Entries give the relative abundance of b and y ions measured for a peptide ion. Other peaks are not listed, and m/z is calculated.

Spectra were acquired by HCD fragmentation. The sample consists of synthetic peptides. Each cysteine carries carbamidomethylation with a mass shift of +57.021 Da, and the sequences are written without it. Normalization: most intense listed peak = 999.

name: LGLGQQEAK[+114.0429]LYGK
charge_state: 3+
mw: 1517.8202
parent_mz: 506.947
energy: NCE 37
peaks:
  147.113: 260  # y_1
  171.113: 569  # b_2
  204.134: 999  # y_2
  284.197: 80  # b_3
  341.218: 60  # b_4
  367.198: 989  # y_3
  397.232: 20  # y_6++
  469.277: 80  # b_5
  480.282: 679  # y_4
  525.783: 20  # y_8++
  589.812: 20  # y_9++
  597.336: 30  # b_6
  618.323: 50  # y_10++
  703.375: 40  # y_12++
  722.420: 400  # y_5
  726.378: 20  # b_7
  793.457: 529  # y_6
  797.415: 30  # b_8
  922.499: 400  # y_7
  1039.553: 20  # b_9
  1050.558: 290  # y_8
  1178.616: 20  # y_9
  1235.638: 80  # y_10

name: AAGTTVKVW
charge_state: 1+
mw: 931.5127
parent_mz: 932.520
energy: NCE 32
peaks:
  143.081: 50  # b_2
  301.151: 100  # b_4
  304.166: 90  # y_2
  402.198: 180  # b_5
  432.261: 470  # y_3
  501.267: 230  # b_6
  531.329: 90  # y_4
  629.362: 210  # b_7
  728.430: 999  # b_8
  790.446: 50  # y_7

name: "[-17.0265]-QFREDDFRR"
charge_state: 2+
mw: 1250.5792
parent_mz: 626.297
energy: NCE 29
peaks:
  175.119: 999  # y_1
  415.209: 60  # b_3
  478.288: 360  # y_3
  539.241: 180  # b_8++
  544.251: 70  # b_4
  593.315: 340  # y_4
  659.278: 529  # b_5
  708.342: 50  # y_5
  774.305: 490  # b_6
  921.374: 40  # b_7
  1077.475: 430  # b_8

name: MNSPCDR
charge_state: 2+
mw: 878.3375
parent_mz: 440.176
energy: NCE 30
peaks:
  175.119: 190  # y_1
  246.091: 450  # b_2
  274.118: 250  # y_4++
  290.146: 60  # y_2
  317.634: 60  # y_5++
  333.123: 130  # b_3
  450.177: 160  # y_3
  547.229: 979  # y_4
  634.261: 999  # y_5
  748.304: 609  # y_6

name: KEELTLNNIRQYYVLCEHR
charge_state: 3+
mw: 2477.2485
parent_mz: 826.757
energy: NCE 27
peaks:
  175.119: 400  # y_1
  258.145: 133  # b_2
  312.178: 200  # y_2
  387.187: 67  # b_3
  500.271: 67  # b_4
  712.349: 133  # y_10++
  714.335: 67  # y_5
  751.902: 67  # b_12++
  813.404: 133  # y_6
  825.912: 133  # y_12++
  833.433: 133  # b_13++
  882.934: 333  # y_13++
  939.476: 400  # y_14++
  989.999: 733  # y_15++
  1046.542: 466  # y_16++
  1111.063: 866  # y_17++
  1175.584: 999  # y_18++

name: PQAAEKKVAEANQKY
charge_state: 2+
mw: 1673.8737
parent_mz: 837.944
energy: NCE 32
peaks:
  226.119: 999  # b_2
  297.156: 646  # b_3
  310.176: 646  # y_2
  368.193: 294  # b_4
  438.235: 118  # y_3
  497.235: 353  # b_5
  552.278: 176  # y_4
  619.330: 176  # b_12++
  623.315: 235  # y_5
  625.330: 235  # b_6
  683.360: 470  # b_13++
  725.388: 176  # y_13++
  747.407: 940  # b_14++
  752.357: 118  # y_6
  753.425: 235  # b_7
  789.418: 176  # y_14++
  823.394: 235  # y_7
  852.494: 353  # b_8
  922.463: 176  # y_8
  923.531: 235  # b_9
  1050.558: 235  # y_9
  1052.573: 353  # b_10
  1123.611: 235  # b_11
  1178.653: 176  # y_10
  1237.654: 176  # b_12
  1307.695: 59  # y_11
  1365.712: 176  # b_13
  1378.733: 59  # y_12
  1449.770: 176  # y_13

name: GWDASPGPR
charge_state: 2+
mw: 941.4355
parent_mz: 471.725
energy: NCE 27
peaks:
  244.108: 509  # b_2
  329.193: 20  # y_3
  359.135: 190  # b_3
  426.246: 400  # y_4
  430.172: 40  # b_4
  443.214: 10  # y_8++
  513.278: 270  # y_5
  517.204: 30  # b_5
  584.315: 340  # y_6
  699.342: 999  # y_7

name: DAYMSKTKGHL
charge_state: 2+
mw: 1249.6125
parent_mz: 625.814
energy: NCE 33
peaks:
  132.102: 40  # y_1
  187.071: 280  # b_2
  269.161: 240  # y_2
  326.182: 200  # y_3
  350.135: 999  # b_3
  385.730: 60  # y_7++
  451.250: 400  # y_8++
  454.277: 130  # y_4
  481.175: 100  # b_4
  532.781: 899  # y_9++
  555.325: 290  # y_5
  560.266: 639  # b_10++
  568.207: 70  # b_5
  568.300: 360  # y_10++
  683.420: 240  # y_6
  770.452: 929  # y_7
  797.350: 70  # b_7
  901.492: 659  # y_8
  982.466: 60  # b_9
  1064.556: 160  # y_9

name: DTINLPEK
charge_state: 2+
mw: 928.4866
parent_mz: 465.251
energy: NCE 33
peaks:
  147.113: 150  # y_1
  217.082: 180  # b_2
  276.155: 70  # y_2
  330.166: 20  # b_3
  357.213: 20  # y_6++
  373.208: 999  # y_3
  444.209: 30  # b_4
  486.292: 190  # y_4
  557.293: 10  # b_5
  600.335: 430  # y_5
  713.419: 370  # y_6

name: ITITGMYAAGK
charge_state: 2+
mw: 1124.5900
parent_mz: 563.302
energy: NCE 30
peaks:
  147.113: 60  # y_1
  204.134: 80  # y_2
  215.139: 579  # b_2
  275.171: 110  # y_3
  346.208: 120  # y_4
  429.271: 40  # b_4
  456.236: 30  # y_9++
  509.272: 120  # y_5
  640.312: 70  # y_6
  697.334: 539  # y_7
  798.381: 999  # y_8
  911.466: 729  # y_9
  1012.513: 500  # y_10

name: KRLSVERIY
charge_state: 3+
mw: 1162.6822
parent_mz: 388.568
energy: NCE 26
peaks:
  182.081: 180  # y_1
  243.163: 20  # b_4++
  292.698: 30  # b_5++
  295.165: 30  # y_2
  340.192: 50  # y_5++
  357.219: 10  # b_6++
  398.287: 10  # b_3
  435.269: 120  # b_7++
  451.266: 220  # y_3
  485.319: 20  # b_4
  491.811: 50  # b_8++
  518.301: 340  # y_8++
  580.309: 999  # y_4
  679.377: 200  # y_5
  766.409: 60  # y_6
  879.493: 20  # y_7

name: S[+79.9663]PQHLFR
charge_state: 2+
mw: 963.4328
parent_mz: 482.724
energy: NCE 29
peaks:
  175.119: 90  # y_1
  286.669: 140  # y_4++
  322.187: 110  # y_2
  350.698: 20  # y_5++
  393.117: 20  # b_3
  399.224: 230  # y_6++
  435.271: 150  # y_3
  572.330: 999  # y_4
  700.389: 80  # y_5
  797.442: 20  # y_6

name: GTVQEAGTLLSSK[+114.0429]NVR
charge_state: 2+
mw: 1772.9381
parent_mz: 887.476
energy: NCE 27
peaks:
  175.119: 70  # y_1
  386.203: 110  # b_4
  388.230: 90  # y_3
  515.246: 110  # b_5
  586.283: 90  # b_6
  630.368: 90  # y_4
  717.400: 280  # y_5
  744.352: 120  # b_8
  750.886: 80  # b_14++
  758.908: 90  # y_13++
  804.432: 739  # y_6
  857.436: 100  # b_9
  917.516: 699  # y_7
  1030.600: 410  # y_8
  1131.648: 320  # y_9
  1188.670: 999  # y_10
  1259.707: 699  # y_11
  1388.749: 370  # y_12

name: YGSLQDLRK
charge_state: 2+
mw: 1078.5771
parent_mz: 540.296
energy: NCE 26
peaks:
  221.092: 500  # b_2
  308.124: 500  # b_3
  386.737: 166  # y_6++
  416.298: 500  # y_3
  430.253: 999  # y_7++
  458.764: 833  # y_8++
  659.383: 999  # y_5
  772.468: 333  # y_6
  859.500: 333  # y_7
  916.521: 500  # y_8